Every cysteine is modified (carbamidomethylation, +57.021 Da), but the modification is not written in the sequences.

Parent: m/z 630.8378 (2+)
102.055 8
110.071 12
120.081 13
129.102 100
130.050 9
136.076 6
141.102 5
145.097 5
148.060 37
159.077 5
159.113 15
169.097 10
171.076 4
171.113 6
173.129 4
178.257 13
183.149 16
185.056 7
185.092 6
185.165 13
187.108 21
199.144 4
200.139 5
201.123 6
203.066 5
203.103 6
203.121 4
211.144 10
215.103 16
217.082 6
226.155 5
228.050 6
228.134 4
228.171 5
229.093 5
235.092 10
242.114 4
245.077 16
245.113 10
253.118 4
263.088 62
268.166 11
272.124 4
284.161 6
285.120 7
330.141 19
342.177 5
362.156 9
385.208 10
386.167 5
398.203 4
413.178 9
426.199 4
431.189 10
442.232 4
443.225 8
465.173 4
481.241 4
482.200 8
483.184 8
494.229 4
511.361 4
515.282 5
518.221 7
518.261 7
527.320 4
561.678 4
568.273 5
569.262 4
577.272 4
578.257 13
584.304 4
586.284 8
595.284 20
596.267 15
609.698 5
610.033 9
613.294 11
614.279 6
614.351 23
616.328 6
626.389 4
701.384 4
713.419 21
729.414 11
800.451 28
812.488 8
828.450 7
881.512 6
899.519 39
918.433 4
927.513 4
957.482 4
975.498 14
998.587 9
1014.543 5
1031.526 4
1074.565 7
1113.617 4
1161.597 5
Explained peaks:
imm(E) 102.055
y1-H2O 130.050
y1 148.060
a2 159.113
b2-H2O 169.097
b2 187.108
y2-H2O 245.077
y2 263.088
b3-H2O 268.166
y3 362.156
int(AVVD) 385.208
b6 616.328
b7 729.414
b8 800.451
b9-H2O 881.512
b9 899.519
y9-H2O 957.482
y9 975.498
b10 998.587
y10 1074.565
b11 1113.617
y11 1161.597
Peptide: VSVSDKLAVVDE
Certainty: 99%
Elemental formula: C54H93N13O21
Calculated monoisotopic mass: 1259.6609 Da
From protein: N-acylneuraminate cytidylyltransferase (CMAS, Q8NFW8)
Precursor neutral mass: 1259.661 Da

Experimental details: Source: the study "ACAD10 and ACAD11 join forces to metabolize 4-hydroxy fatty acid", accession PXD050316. The biological source of the sample is Homo sapiens. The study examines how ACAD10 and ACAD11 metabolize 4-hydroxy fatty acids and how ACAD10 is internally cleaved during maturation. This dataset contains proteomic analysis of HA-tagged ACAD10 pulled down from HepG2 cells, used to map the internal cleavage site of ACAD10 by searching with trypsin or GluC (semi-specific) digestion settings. Experimental condition: material: cell lysate affinity pull-down; extract: anti-HA pull-down. Proteolytic enzyme: Glu-C. Data were collected with HCD fragmentation on Orbitrap Fusion Lumos.